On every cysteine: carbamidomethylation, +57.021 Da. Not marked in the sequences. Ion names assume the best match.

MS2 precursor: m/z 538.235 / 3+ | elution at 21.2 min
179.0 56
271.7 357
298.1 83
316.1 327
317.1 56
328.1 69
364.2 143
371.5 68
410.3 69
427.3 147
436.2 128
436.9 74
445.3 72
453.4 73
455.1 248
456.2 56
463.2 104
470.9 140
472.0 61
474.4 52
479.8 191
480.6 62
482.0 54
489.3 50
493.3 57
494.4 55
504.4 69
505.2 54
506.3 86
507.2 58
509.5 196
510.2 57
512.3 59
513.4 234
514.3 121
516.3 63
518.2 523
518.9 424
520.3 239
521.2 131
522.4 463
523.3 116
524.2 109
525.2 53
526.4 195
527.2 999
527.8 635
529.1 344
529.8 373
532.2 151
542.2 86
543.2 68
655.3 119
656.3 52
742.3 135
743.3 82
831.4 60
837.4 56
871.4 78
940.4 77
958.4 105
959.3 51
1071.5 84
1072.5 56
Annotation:
m/z 179.0: y1
m/z 316.1: y2
m/z 445.3: y3
m/z 542.2: y4
m/z 271.7: y4^2
m/z 509.5: y13^3
m/z 526.4: b5
m/z 1071.5: b10
m/z 527.2: b10-H2O^2
m/z 298.1: y2-H2O or a3
m/z 427.3: b8-H2O^2 or y7-H2O^2
m/z 436.2: y7^2 or b8^2
m/z 470.9: b9-H2O^2 or y8-H2O^2
m/z 479.8: y8^2 or b9^2
m/z 655.3: y5 or b6
m/z 742.3: y6 or b7
m/z 958.4: y8 or b9
m/z 532.2: precursor-H2O^3
m/z 1072.5: b10+i
Suggested sequence: STHLSESESLPEHC
Match probability: 99%
Alternatives: none in contention
Molecular formula: C65H101N19O27S | Theoretical neutral mass: 1611.6835 Da | Intensity explained: 37% | Bond coverage: 6 of 13 | Neutral mass: 1611.683 Da | Specificity: one end was not made by the enzyme | Residues the ladder does not order: T2-S5, E6-L10

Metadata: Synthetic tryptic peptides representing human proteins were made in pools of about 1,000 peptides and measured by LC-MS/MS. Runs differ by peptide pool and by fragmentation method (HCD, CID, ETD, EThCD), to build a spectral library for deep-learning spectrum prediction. Sample details: run type: standard; material: synthetic tryptic peptide pool. The mass spectrometer used was Orbitrap Fusion ETD, with CID as the fragmentation method. MS2 resolution: low (0.5 m/z tolerance). Source: synthetic peptides.